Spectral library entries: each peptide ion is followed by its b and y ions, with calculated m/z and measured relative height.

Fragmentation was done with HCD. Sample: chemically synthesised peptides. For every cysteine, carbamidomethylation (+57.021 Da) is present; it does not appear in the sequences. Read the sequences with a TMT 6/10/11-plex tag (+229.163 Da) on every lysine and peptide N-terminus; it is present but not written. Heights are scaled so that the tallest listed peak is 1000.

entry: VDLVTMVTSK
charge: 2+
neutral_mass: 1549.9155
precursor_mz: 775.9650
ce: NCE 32
Product m/z & I(rel) & Ion \\
329.239 & 800 & b1 \\
376.276 & 600 & y1 \\
444.266 & 1000 & b2 \\
463.308 & 200 & y2 \\
557.350 & 600 & b3 \\
564.355 & 600 & y3 \\
656.418 & 600 & b4 \\
663.424 & 400 & y4 \\
757.466 & 400 & b5 \\
794.464 & 200 & y5 \\
888.506 & 400 & b6 \\
895.512 & 800 & y6 \\
987.575 & 200 & b7 \\
994.580 & 400 & y7 \\
1222.691 & 400 & y9 \\

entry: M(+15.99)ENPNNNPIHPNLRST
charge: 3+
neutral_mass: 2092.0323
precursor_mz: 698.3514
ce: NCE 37
Product m/z & I(rel) & Ion \\
344.193 & 40 & y6^2 \\
363.199 & 20 & y3 \\
377.206 & 40 & b1 \\
412.722 & 180 & y7^2 \\
476.283 & 30 & y4 \\
506.248 & 60 & b2 \\
517.791 & 100 & y9^2 \\
574.812 & 10 & y10^2 \\
590.326 & 50 & y5 \\
620.291 & 420 & b3 \\
687.378 & 1000 & y6 \\
737.381 & 20 & y13^2 \\
824.437 & 460 & y7 \\
831.387 & 60 & b5 \\
937.521 & 70 & y8 \\
945.430 & 50 & b6 \\
1034.574 & 240 & y9 \\
1059.473 & 110 & b7 \\
1148.617 & 30 & y10 \\
1262.660 & 20 & y11 \\
1269.609 & 20 & b9 \\

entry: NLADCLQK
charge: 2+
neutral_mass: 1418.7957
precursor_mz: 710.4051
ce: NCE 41
Product m/z & I(rel) & Ion \\
344.213 & 1000 & b1 \\
376.276 & 510 & y1 \\
457.297 & 440 & b2 \\
482.260 & 10 & y6^2 \\
504.334 & 350 & y2 \\
528.334 & 230 & b3 \\
617.418 & 140 & y3 \\
643.361 & 650 & b4 \\
777.449 & 260 & y4 \\
803.392 & 320 & b5 \\
892.476 & 110 & y5 \\
916.476 & 110 & b6 \\
963.513 & 110 & y6 \\
1044.535 & 70 & b7 \\
1076.597 & 50 & y7 \\

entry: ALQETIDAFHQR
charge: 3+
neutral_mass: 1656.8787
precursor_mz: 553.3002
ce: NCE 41
Product m/z & I(rel) & Ion \\
175.119 & 350 & y1 \\
220.622 & 170 & y3^2 \\
294.156 & 50 & y4^2 \\
301.207 & 600 & b1 \\
303.178 & 230 & y2 \\
329.675 & 30 & y5^2 \\
387.188 & 30 & y6^2 \\
414.291 & 1000 & b2 \\
440.236 & 330 & y3 \\
542.350 & 890 & b3 \\
587.305 & 250 & y4 \\
658.342 & 580 & y5 \\
671.393 & 750 & b4 \\
772.440 & 280 & b5 \\
773.369 & 570 & y6 \\
885.524 & 10 & b6 \\
886.453 & 140 & y7 \\
987.501 & 60 & y8 \\
1000.551 & 70 & b7 \\
1071.588 & 20 & b8 \\
1116.543 & 20 & y9 \\

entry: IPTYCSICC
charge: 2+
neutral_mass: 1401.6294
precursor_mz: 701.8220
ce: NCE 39
Product m/z & I(rel) & Ion \\
179.048 & 720 & y1 \\
339.079 & 870 & y2 \\
343.254 & 1000 & b1 \\
440.307 & 50 & b2 \\
541.355 & 530 & b3 \\
704.418 & 230 & b4 \\
864.449 & 310 & b5 \\
951.481 & 440 & b6 \\
1064.565 & 50 & b7 \\
1224.595 & 10 & b8 \\